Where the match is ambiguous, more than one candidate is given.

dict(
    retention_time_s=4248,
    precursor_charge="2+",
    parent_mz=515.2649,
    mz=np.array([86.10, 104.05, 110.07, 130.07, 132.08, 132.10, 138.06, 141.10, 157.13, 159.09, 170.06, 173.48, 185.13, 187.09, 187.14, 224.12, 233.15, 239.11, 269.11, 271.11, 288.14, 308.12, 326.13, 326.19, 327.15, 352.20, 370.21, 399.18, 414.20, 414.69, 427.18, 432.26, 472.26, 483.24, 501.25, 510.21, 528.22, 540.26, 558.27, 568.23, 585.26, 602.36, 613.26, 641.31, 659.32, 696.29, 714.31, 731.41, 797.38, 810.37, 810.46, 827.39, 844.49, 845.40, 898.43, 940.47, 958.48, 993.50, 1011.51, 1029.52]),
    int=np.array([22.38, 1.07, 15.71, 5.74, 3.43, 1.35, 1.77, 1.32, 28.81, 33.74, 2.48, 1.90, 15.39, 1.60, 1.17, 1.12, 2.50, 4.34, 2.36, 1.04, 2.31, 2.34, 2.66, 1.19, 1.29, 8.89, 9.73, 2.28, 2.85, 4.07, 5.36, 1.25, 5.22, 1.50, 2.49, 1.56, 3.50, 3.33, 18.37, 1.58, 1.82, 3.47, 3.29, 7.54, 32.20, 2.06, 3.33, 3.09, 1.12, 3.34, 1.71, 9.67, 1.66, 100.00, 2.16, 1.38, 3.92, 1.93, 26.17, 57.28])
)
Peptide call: ALWTGMHTI (confidence 99%)
Elemental formula: C47H72N12O12S
Species: Homo sapiens
Fragment ions: Imm-L/I 86.10 | Imm-M 104.05 | Imm-H 110.07 | y(1) 132.10 | a(2) 157.13 | Imm-W 159.09 | b(2) 185.13 | y(2) 233.15 | HT internal 239.11 | MH internal 269.11 | WT internal 288.14 | GMH internal 326.13 | y(3)-H2O 352.20 | y(3) 370.21 | y(7)-H2O^2 414.20 | TGMH internal 427.18 | b(4) 472.26 | y(4)-H2O 483.24 | y(4) 501.25 | y(5)-H2O 540.26 | y(5) 558.27 | y(6)-H2O 641.31 | y(6) 659.32 | b(7) 797.38 | y(7)-H2O 827.39 | y(7) 845.40 | b(8) 898.43 | y(8)-H2O 940.47 | y(8) 958.48 | prec 1029.52

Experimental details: The sample originates from Homo sapiens. Protease treatment was omitted before the peptides were measured. Measurements were performed with Orbitrap Fusion as the instrument.